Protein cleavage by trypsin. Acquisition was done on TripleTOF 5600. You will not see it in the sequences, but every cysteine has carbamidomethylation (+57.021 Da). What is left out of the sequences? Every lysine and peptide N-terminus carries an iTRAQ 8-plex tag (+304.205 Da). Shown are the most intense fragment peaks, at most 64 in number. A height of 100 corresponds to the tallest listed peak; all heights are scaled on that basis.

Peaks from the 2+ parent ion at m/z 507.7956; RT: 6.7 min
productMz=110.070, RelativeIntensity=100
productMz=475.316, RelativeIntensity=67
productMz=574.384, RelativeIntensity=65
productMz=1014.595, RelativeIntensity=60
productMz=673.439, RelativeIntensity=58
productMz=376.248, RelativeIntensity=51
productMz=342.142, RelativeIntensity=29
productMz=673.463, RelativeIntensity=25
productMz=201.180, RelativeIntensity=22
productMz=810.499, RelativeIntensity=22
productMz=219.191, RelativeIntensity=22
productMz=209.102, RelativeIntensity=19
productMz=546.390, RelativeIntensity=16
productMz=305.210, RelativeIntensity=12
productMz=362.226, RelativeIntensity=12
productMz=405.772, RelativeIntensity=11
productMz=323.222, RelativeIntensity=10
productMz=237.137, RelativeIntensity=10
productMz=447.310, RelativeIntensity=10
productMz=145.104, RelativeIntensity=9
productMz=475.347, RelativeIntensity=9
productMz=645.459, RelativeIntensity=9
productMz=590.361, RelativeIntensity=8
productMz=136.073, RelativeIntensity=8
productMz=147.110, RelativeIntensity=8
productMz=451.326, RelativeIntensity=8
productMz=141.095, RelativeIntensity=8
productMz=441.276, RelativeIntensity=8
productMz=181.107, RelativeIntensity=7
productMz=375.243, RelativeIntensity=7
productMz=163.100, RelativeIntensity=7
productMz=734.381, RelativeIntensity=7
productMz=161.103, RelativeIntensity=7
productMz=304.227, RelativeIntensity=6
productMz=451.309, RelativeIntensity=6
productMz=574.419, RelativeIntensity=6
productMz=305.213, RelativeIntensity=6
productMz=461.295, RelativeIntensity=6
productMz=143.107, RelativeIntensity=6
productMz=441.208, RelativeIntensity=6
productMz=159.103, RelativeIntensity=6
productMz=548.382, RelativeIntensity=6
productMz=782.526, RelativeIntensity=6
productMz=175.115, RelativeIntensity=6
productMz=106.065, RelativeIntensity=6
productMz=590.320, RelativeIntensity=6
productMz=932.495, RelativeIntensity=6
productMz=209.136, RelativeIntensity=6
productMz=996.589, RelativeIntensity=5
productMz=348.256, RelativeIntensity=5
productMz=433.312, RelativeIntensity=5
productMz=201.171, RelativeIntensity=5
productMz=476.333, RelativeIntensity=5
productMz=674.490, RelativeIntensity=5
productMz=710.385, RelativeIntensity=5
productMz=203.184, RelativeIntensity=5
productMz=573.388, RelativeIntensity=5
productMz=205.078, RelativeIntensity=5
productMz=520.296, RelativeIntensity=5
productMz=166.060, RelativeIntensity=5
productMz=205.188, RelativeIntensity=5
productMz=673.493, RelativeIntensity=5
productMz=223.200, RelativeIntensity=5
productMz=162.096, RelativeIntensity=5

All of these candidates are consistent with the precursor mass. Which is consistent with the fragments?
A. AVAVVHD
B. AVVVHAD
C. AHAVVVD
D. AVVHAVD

B, namely AVVVHAD. b and y ions with a match: 3 for A, 7 for B, 2 for C and 5 for D.

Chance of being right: 99%
Labelled peaks:
205.078: y2
342.142: y3
441.208: y4
376.248: b1
475.316: b2
574.384: b3
441.276: b6++
348.256: a1
546.390: a3
181.107: internal-HA-CO
209.102: internal-HA
110.070: H immonium
305.210: cleaved tag